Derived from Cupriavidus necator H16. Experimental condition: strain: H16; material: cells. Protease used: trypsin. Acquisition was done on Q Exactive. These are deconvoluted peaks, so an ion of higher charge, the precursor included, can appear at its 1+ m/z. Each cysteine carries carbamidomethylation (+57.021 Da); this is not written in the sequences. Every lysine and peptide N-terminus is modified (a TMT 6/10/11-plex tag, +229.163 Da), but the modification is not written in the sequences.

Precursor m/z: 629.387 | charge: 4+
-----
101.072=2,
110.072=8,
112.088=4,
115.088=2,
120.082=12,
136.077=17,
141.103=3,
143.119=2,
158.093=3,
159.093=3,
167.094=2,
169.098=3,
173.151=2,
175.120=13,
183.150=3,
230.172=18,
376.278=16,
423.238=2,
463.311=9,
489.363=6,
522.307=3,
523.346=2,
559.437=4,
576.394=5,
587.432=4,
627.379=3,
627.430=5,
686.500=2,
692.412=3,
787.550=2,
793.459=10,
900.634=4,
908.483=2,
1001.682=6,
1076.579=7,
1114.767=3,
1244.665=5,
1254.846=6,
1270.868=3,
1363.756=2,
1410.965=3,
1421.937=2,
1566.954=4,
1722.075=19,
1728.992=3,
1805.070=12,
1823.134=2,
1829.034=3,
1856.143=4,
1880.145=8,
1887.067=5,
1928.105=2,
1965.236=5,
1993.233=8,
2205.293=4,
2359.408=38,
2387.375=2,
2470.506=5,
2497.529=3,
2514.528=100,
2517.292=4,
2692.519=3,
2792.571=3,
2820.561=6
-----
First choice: KVTLTLRPAPADTGIVFTR (prob. 0.99)
Molecular formula: C109[13C]8H198N28[15N]2O30; Calculated monoisotopic mass: 2513.5099 Da; Intensity explained: 58%; Backbone bonds with an ion: 15 of 18; Order not fixed by the main ion series: P8-A9, P10-A11, F17-T18
Matched peaks: 112.088 immonium R-17; 120.082 immonium F; 158.093 y1-17; 175.120 y1; 230.172 intact tag; 423.238 y3; 522.307 y4; 559.437 a1; 587.432 b1; 627.430 b7-17(2+); 686.500 b2; 692.412 y6; 787.550 b3; 793.459 y7; 900.634 b4; 908.483 y8; 1001.682 b5; 1076.579 y10; 1114.767 b6; 1244.665 y12; 1270.868 b7; 1421.937 b9-17; 1722.075 b12; 1823.134 b13; 1829.034 y17; 1880.145 b14; 1928.105 y18; 1965.236 a15; 1993.233 b15; 2514.528 prec